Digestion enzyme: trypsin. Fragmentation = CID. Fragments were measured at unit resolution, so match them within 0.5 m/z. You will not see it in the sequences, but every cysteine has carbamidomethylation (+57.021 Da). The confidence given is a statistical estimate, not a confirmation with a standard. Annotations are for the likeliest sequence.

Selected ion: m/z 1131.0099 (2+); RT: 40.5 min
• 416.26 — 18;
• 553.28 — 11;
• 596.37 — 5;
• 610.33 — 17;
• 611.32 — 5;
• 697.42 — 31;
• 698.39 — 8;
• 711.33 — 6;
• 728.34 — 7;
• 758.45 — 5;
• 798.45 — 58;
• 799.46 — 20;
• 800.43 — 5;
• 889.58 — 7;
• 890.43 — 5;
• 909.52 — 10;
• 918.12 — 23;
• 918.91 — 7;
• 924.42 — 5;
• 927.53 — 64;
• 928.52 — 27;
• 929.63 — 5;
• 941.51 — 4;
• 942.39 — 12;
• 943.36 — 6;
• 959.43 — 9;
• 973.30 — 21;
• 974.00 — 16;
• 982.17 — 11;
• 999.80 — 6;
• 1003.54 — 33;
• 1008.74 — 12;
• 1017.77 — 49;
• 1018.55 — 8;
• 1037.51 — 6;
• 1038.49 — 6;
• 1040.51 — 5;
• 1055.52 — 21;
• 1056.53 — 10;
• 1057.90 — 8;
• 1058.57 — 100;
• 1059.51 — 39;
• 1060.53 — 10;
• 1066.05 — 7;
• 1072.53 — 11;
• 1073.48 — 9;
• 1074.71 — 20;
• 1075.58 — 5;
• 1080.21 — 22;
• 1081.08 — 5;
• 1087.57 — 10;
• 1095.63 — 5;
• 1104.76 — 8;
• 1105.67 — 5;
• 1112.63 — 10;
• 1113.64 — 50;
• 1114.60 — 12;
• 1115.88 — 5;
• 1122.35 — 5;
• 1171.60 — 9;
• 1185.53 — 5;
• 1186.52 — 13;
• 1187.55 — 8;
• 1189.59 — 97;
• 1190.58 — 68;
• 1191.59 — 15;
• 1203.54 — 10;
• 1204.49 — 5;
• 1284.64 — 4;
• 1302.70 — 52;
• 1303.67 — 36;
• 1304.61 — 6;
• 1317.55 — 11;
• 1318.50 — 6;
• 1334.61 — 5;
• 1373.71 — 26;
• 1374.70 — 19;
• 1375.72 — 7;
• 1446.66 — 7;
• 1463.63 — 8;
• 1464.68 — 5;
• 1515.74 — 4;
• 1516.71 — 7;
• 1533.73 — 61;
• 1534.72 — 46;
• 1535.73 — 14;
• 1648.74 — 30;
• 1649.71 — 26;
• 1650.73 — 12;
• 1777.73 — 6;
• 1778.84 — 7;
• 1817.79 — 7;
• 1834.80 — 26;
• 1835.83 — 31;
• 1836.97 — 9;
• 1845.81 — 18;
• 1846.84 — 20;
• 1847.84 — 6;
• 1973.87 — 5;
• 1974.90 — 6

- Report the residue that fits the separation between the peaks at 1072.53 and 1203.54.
  The gap amounts to 131.01; the matching residue is methionine (M) at residue mass 131.04.

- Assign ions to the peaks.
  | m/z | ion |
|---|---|
| 416.26 | y4 |
| 553.28 | y5 |
| 596.37 | b6-NH3 |
| 610.33 | y6 |
| 611.32 | y6 13C |
| 697.42 | y7 |
| 698.39 | y7 13C |
| 711.33 | b7-NH3 |
| 728.34 | b7 |
| 758.45 | y14-H2O²⁺ |
| 798.45 | y8 |
| 799.46 | y8 13C |
| 889.58 | y16²⁺ |
| 909.52 | y9-H2O |
| 918.12 | y17²⁺ |
| 927.53 | y9 |
| 928.52 | y9 13C |
| 941.51 | b9-H2O |
| 942.39 | b9-NH3 |
| 943.36 | b9-NH3 13C |
| 959.43 | b9 |
| 982.17 | y18²⁺ |
| 1017.77 | y19²⁺ |
| 1040.51 | y10-H2O |
| 1055.52 | b10-NH3 |
| 1056.53 | b10-NH3 13C |
| 1058.57 | y10 |
| 1059.51 | y10 13C |
| 1072.53 | b10 |
| 1074.71 | y20²⁺ |
| 1171.60 | y11-H2O |
| 1185.53 | b11-H2O |
| 1186.52 | b11-NH3 |
| 1187.55 | b11-NH3 13C |
| 1189.59 | y11 |
| 1190.58 | y11 13C |
| 1203.54 | b11 |
| 1204.49 | b11 13C |
| 1284.64 | y12-H2O |
| 1302.70 | y12 |
| 1303.67 | y12 13C |
| 1317.55 | b12-NH3 |
| 1318.50 | b12-NH3 13C |
| 1334.61 | b12 |
| 1373.71 | y13 |
| 1374.70 | y13 13C |
| 1446.66 | b13-NH3 |
| 1463.63 | b13 |
| 1464.68 | b13 13C |
| 1515.74 | y14-H2O |
| 1516.71 | y14-NH3 |
| 1533.73 | y14 |
| 1534.72 | y14 13C |
| 1648.74 | y15 |
| 1649.71 | y15 13C |
| 1777.73 | y16 |
| 1778.84 | y16 13C |
| 1834.80 | y17 |
| 1835.83 | y17 13C |
| 1845.81 | b17 |
| 1846.84 | b17 13C |
| 1973.87 | b19 |
| 1974.90 | b19 13C |

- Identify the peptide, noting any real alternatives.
  1. LNAQGEDCALMMETSGHGALR | 0.99

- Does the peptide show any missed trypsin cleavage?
  No missed sites.

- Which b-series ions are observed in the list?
  b7, b9, b10, b11, b12, b13, b17 and b19.

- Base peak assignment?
  Peak m/z 1058.57 -> y10: the last 10 residues (METSGHGALR), charge 1+.

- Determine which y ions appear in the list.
  y4, y5, y6, y7, y8, y9, y10, y11, y12, y13, y14, y15, y16, y17, y18, y19 and y20.